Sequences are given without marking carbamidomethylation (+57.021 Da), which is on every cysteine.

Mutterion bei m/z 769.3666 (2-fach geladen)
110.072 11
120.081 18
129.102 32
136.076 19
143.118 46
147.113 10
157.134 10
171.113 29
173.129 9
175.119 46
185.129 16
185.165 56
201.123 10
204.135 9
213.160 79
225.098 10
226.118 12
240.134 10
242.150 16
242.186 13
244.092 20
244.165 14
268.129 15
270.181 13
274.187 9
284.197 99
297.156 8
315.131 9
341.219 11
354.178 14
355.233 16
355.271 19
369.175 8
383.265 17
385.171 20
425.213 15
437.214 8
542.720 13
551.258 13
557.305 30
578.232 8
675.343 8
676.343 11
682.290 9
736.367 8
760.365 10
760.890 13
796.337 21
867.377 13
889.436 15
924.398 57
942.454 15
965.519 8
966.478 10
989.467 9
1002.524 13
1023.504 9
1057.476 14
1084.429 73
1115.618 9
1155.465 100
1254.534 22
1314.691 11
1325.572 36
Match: LVAVACGANMNFDR (prob. 99%)
Modifications: only the fixed ones
Molecular formula: C64H104N20O20S2
Monoisotopic mass: 1536.7177 Da
Mass error: +0.6 ppm
Bond coverage: 10 of 13
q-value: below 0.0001
Annotation:
110.072 11 unknown
120.081 18 imm F
129.102 32 unknown
136.076 19 unknown
143.118 46 int(VA-CO)
147.113 10 unknown
157.134 10 unknown
171.113 29 int(VA)
173.129 9 unknown
175.119 46 y1
185.129 16 unknown
185.165 56 a2
201.123 10 unknown
204.135 9 unknown
213.160 79 b2
225.098 10 unknown
226.118 12 unknown
240.134 10 unknown
242.150 16 int(AVA)
242.186 13 unknown
244.092 20 unknown
244.165 14 unknown
268.129 15 unknown
270.181 13 int(VAV)
274.187 9 unknown
284.197 99 b3
297.156 8 unknown
315.131 9 unknown
341.219 11 int(VAVA)
354.178 14 unknown
355.233 16 unknown
355.271 19 a4
369.175 8 unknown
383.265 17 b4
385.171 20 unknown
425.213 15 unknown
437.214 8 y3
542.720 13 y9^2+
551.258 13 y4
557.305 30 unknown
578.232 8 y10^2+
675.343 8 unknown
676.343 11 unknown
682.290 9 unknown
736.367 8 unknown
760.365 10 parent-H2O^2+
760.890 13 unknown
796.337 21 y6
867.377 13 y7
889.436 15 unknown
924.398 57 y8
942.454 15 unknown
965.519 8 unknown
966.478 10 unknown
989.467 9 unknown
1002.524 13 unknown
1023.504 9 unknown
1057.476 14 unknown
1084.429 73 y9
1115.618 9 unknown
1155.465 100 y10
1254.534 22 y11
1314.691 11 unknown
1325.572 36 y12

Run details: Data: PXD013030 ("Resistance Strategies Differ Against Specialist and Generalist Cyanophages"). The sample: organism: Synechococcus; treatment: uninfected. Proteolysis was carried out with trypsin. The fragmentation method was HCD, and the measurements were made on Q Exactive.